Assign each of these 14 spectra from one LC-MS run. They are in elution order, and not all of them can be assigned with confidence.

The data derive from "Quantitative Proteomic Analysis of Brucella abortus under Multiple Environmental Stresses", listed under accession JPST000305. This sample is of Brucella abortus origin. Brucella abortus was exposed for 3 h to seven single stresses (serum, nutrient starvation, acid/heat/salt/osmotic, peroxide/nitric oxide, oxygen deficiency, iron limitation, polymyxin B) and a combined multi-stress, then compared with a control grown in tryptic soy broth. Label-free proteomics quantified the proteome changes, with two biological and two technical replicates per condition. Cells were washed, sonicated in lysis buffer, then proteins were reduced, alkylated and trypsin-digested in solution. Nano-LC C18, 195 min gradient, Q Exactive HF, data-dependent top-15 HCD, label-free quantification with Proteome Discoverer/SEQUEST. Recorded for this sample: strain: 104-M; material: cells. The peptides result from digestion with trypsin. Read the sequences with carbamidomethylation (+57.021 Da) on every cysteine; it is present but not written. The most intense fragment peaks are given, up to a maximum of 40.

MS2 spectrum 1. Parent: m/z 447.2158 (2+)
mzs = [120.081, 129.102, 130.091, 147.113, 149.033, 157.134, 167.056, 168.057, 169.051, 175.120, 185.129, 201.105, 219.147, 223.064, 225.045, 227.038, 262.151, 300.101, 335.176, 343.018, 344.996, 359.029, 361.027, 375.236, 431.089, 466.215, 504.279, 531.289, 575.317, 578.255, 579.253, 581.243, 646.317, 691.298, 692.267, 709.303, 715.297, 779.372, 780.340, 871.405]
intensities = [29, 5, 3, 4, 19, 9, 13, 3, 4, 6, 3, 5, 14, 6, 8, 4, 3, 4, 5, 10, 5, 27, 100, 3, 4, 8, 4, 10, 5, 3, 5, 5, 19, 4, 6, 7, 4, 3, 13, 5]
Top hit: LAQDMGMK
Estimated confidence: confident
Close rivals: none
Precursor error: +2.7 ppm
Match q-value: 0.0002
Peak labels:
y7	780.34
a2	157.13
y4	466.22
y6	709.30
y1-H2O	129.10
y5	581.24
y3	335.18
y1	147.11
y6-H2O	691.30
b2	185.13

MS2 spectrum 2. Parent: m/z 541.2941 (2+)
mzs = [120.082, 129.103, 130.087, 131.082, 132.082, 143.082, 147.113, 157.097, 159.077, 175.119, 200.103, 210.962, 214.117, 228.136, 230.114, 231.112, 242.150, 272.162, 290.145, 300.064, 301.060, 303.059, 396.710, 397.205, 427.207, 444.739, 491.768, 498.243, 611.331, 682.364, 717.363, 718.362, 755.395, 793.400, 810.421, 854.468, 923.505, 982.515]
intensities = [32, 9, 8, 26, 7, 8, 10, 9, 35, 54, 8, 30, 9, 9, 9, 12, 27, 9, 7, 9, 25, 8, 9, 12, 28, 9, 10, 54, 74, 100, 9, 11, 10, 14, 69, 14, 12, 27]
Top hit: SALQALAHDR
Estimated confidence: confident
Close rivals: none
Precursor error: +5.6 ppm
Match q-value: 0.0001
Peak labels:
y6	682.36
y5	611.33
y7	810.42
y1	175.12
y4	498.24
b2	159.08
y3	427.21
int. LQ	242.15
a2	131.08
y7-NH3	793.40
y7-NH3++	397.21
y8	923.51
y7-H2O++	396.71
b3	272.16
int. QA	200.10
y2	290.15

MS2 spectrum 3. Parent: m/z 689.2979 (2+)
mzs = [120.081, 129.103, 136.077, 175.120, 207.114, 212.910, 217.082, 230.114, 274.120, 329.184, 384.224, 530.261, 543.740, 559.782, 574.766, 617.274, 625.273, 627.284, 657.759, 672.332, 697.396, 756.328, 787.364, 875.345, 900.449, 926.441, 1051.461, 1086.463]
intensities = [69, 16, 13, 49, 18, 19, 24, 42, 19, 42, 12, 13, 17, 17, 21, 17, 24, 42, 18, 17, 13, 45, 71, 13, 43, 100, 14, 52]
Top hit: GSFCGLEHEADR
Estimated confidence: confident
Close rivals: none
Precursor error: +2.4 ppm
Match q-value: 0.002
Peak labels:
y8	926.44
imm(F)	120.08
y9	1086.46
y1	175.12
y6	756.33
y5	627.28
b3-H2O	274.12
y9++	543.74
y10++	617.27

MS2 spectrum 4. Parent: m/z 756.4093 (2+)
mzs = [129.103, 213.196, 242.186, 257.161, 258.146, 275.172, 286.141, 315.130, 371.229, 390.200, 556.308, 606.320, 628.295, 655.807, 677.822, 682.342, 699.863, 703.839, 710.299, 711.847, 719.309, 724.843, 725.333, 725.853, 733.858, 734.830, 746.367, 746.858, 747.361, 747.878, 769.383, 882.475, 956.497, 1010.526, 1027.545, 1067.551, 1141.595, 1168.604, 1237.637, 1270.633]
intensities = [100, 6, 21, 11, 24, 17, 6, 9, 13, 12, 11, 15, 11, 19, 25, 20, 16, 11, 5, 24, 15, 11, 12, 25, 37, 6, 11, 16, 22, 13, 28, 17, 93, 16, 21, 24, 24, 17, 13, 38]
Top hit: LKENAPLNELDQK
Estimated confidence: confident
Close rivals: none
Precursor error: +3.3 ppm
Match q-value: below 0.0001
Peak labels:
y1-H2O	129.10
y8	956.50
y11	1270.63
y2-NH3	258.15
y10	1141.60
y9	1027.55
b2	242.19
int. PLNELD	682.34
y2	275.17
y12++	699.86
y9-NH3	1010.53
b11	1237.64
b3	371.23
y3	390.20
b5	556.31
y2-H2O	257.16
y6	746.37
int. ENA	315.13
Likely interfering peptide: SAGETGQLYGSVSTR [z=2] - y6 606.32, y7 769.38, y8 882.48, y10 1067.55, y11 1168.60

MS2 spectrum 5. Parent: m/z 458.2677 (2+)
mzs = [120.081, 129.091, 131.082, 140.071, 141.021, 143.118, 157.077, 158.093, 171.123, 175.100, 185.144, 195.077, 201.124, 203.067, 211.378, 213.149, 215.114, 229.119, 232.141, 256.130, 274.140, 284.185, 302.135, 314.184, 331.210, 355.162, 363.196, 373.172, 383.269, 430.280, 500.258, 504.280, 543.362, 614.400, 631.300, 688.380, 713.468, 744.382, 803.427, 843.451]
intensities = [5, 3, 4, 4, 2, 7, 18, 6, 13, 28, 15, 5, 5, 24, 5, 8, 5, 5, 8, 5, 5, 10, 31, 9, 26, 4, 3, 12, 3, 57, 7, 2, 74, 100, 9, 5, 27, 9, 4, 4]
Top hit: SDVALVVGR
Estimated confidence: confident
Close rivals: none
Precursor error: +2.5 ppm
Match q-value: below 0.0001
Peak labels:
y6	614.40
y5	543.36
y4	430.28
b3	302.14
y7	713.47
y3	331.21
b2	203.07
b4	373.17
y3-NH3	314.18
y2	232.14
y1-NH3	158.09
y2-NH3	215.11
a3	274.14
b4-H2O	355.16
int. VALV	383.27

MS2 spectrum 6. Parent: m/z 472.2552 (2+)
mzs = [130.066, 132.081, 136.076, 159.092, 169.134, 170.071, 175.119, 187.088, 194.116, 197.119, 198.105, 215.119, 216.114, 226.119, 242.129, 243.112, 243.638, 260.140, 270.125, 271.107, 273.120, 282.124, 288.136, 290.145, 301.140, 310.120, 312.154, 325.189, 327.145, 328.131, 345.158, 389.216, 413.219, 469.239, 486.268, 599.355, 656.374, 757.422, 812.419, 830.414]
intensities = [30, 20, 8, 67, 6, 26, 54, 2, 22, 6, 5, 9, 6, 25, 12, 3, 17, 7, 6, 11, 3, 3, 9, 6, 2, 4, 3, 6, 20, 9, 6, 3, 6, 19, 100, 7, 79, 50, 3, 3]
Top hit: WTGIPVDR
Estimated confidence: confident
Close rivals: none
Precursor error: +3.7 ppm
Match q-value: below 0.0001
Peak labels:
y4	486.27
y6	656.37
imm(W)	159.09
y1	175.12
y7	757.42
b3-H2O	327.15
y4-NH3	469.24
y4++	243.64
b2	288.14
a2	260.14
y5	599.36
b3	345.16
b2-H2O	270.13
y2	290.15
int. PVD	312.15
y3	389.22
y2-NH3	273.12

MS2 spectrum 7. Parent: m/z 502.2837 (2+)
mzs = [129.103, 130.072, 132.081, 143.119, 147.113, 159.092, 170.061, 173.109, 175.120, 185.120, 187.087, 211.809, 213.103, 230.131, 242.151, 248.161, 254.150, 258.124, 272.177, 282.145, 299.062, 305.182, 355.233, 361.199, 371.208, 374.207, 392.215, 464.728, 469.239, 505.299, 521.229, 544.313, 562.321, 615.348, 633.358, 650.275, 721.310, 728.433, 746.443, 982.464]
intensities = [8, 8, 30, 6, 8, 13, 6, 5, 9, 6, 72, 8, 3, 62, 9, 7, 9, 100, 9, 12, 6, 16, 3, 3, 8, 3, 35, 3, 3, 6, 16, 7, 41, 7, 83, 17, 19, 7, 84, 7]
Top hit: AWIAGISGTK
Estimated confidence: confident
Close rivals: none
Precursor error: +3.0 ppm
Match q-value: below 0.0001
Peak labels:
b2	258.12
y8	746.44
y7	633.36
a2	230.13
y6	562.32
y4	392.22
y3	305.18
imm(W)	159.09
int. IAG	242.15
b3	371.21
y1-H2O	129.10
y1	147.11
y7-H2O	615.35
y6-H2O	544.31
y8-H2O	728.43
y2	248.16
y5	505.30
y4-H2O	374.21
int. IAGI	355.23

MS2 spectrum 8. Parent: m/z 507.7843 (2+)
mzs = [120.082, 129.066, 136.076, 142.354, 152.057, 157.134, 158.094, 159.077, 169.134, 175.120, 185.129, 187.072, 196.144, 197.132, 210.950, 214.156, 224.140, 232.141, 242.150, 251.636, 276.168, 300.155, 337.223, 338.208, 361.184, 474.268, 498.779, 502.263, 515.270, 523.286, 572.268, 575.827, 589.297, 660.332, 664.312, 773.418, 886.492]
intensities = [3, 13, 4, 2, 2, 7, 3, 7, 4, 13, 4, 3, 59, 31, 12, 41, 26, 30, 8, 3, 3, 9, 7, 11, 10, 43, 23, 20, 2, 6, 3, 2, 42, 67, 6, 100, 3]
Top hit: QILADLEGR
Estimated confidence: confident
Close rivals: none
Precursor error: +3.4 ppm
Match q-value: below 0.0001
Peak labels:
y7	773.42
y6	660.33
y4	474.27
y5	589.30
a2	214.16
y2	232.14
b2-H2O	224.14
prec-H2O++	498.78
y1	175.12
b3-NH3	338.21
y3	361.18
int. LAD	300.16
b2	242.15
int. AD-CO	159.08
int. LA-CO	157.13
b3-H2O	337.22
b5-H2O	523.29
int. LA	185.13
int. AD	187.07
y1-NH3	158.09
y5-NH3	572.27

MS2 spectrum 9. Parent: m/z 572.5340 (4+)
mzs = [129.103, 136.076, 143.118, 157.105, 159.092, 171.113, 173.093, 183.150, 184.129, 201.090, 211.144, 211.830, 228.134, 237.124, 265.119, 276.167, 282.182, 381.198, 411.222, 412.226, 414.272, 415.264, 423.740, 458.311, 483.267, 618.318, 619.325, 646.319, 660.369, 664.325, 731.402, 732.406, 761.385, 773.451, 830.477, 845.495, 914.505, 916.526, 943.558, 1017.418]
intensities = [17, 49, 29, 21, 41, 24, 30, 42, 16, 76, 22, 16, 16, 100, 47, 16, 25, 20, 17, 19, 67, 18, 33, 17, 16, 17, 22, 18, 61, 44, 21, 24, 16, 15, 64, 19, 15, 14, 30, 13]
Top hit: VAAQHSQCYAAWYSHIPGLK
Estimated confidence: tentative
Close rivals: none
Peak labels:
y4	414.27
imm(Y)	136.08
imm(W)	159.09
a2	143.12
b2	171.11
y1-H2O	129.10
y8	914.51

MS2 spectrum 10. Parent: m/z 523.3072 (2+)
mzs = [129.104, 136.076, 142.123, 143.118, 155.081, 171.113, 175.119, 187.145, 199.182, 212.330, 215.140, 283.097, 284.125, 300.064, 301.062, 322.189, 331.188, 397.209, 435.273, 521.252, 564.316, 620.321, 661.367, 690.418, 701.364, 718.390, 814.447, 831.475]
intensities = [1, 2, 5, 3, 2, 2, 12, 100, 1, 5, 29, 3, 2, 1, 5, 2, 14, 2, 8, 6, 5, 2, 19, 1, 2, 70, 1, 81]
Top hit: TIIGPELFR
Estimated confidence: confident
Close rivals: none
Precursor error: +2.9 ppm
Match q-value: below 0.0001
Peak labels:
a2	187.15
y7	831.48
y6	718.39
b2	215.14
y5	661.37
y5++	331.19
y1	175.12
y3	435.27
y4	564.32
int. IG-CO	143.12
int. GPE	284.13
y6-NH3	701.36
y2	322.19
int. IGPE	397.21
int. GP	155.08
int. IG	171.11
y7-NH3	814.45

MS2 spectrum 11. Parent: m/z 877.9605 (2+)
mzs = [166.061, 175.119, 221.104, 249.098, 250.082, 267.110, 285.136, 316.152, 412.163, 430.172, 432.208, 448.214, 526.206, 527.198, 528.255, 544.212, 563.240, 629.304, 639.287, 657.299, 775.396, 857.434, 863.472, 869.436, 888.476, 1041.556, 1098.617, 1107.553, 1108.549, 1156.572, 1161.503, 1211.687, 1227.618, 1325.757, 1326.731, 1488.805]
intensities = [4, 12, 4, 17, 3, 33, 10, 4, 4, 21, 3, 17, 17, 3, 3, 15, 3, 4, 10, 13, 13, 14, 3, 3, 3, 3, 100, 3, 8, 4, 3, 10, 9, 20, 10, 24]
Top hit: EHYNLPLILVDASDR
Estimated confidence: confident
Close rivals: none
Precursor error: +3.7 ppm
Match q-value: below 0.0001
Peak labels:
y10	1098.62
b2	267.11
y13	1488.81
b3	430.17
y12	1325.76
b2-H2O	249.10
b4-H2O	526.21
y4	448.21
b4	544.21
b5	657.30
y7	775.40
y1	175.12
y11	1211.69
b5-H2O	639.29
b3-H2O	412.16
a5	629.30
prec-NH3++	869.44
y5	563.24
y8	888.48
b4-NH3	527.20
int. HYNL	528.26

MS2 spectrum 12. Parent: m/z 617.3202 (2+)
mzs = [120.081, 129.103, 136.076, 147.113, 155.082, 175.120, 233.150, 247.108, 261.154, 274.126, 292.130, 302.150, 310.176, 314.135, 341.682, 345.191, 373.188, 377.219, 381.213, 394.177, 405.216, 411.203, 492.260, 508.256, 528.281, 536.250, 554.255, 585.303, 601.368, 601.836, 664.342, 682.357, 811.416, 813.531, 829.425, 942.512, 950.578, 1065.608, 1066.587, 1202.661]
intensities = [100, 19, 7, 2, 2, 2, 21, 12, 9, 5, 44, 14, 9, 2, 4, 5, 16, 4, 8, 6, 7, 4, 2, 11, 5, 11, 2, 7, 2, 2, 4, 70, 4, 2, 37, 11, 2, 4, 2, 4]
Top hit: SGFLFPGFAYK
Estimated confidence: confident
Close rivals: none
Precursor error: +2.3 ppm
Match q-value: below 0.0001
Peak labels:
imm(F)	120.08
y6	682.36
b3	292.13
y7	829.43
y1-H2O	129.10
int. PGFA	373.19
int. FPG	302.15
int. PGFAY	536.25
y8	942.51
y2	310.18
y3	381.21
y5	585.30
imm(Y)	136.08
b4	405.22
y4	528.28
y6++	341.68
a4	377.22
y1	147.11
int. PG	155.08
Likely interfering peptide: LKPYPTDIYAVHDHLVALIER [z=4] - y1 175.12, y5 601.37, y8 950.58, y9 1065.61, y10 1202.66

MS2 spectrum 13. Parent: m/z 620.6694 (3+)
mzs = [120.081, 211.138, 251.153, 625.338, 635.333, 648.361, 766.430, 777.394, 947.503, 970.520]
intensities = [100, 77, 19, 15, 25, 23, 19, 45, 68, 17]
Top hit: LHFGPTIFGLESDVSLK
Estimated confidence: fairly confident
Close rivals: none
Precursor error: +1.9 ppm
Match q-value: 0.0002
Peak labels:
imm(F)	120.08
y9	947.50
y7	777.39
b6-H2O	635.33
y6	648.36
b7	766.43
b2	251.15
b9	970.52

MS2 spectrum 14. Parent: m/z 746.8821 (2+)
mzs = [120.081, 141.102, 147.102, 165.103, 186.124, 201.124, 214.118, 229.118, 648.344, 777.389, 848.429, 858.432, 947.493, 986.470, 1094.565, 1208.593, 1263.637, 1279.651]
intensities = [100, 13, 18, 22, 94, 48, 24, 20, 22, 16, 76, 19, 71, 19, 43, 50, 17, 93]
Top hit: NVANFVAEWLSSR
Estimated confidence: confident
Close rivals: none
Precursor error: +1.8 ppm
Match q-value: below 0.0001
Peak labels:
imm(F)	120.08
a2	186.12
y11	1279.65
y7	848.43
y8	947.49
y10	1208.59
int. LS	201.12
y9	1094.57
b2	214.12
y5	648.34
y6	777.39